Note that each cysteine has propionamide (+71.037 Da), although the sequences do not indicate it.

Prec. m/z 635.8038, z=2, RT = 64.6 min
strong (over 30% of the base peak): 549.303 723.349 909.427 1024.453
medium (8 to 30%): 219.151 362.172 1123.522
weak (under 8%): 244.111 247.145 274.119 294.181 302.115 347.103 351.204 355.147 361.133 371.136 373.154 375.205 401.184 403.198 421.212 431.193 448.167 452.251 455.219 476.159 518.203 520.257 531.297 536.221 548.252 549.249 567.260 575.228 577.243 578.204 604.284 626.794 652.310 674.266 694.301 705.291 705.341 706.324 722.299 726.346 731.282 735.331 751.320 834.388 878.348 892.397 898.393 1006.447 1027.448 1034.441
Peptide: FVDWCPTGFK
ID confidence: 99%
Molecular formula: C61H83N13O15S | Theoretical neutral mass: 1269.5852 Da | Precursor error: +6.1 ppm | Share of listed intensity explained: 85% | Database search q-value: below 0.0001 | Observed mass: 1269.593 Da
Labelled peaks:
mz,ion
219.151,a2
247.145,b2
274.119,int DW-CO
294.181,y2
302.115,int DW
351.204,y3
361.133,int WC
362.172,b3
373.154,int CPT
401.184,int VDW
403.198,int PTGF
452.251,y4
455.219,y7^2+
476.159,int DWC
520.257,a4
531.297,y5-H2O
548.252,b4
549.303,y5
575.228,int VDWC
626.794,p-H2O^2+
694.301,a5
705.341,y6-H2O
706.324,y6-NH3
722.299,b5
723.349,y6
892.397,y7-NH3
909.427,y7
1006.447,y8-H2O
1024.453,y8
1123.522,y9

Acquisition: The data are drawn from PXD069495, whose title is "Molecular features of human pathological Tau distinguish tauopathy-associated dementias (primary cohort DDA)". Derived from Homo sapiens. Conditions of this sample: material: cerebral cortex; clinical group: chronic traumatic encephalopathy; extract: sarkosyl-insoluble fraction. Digested with trypsin. The peptides were measured on timsTOF Pro.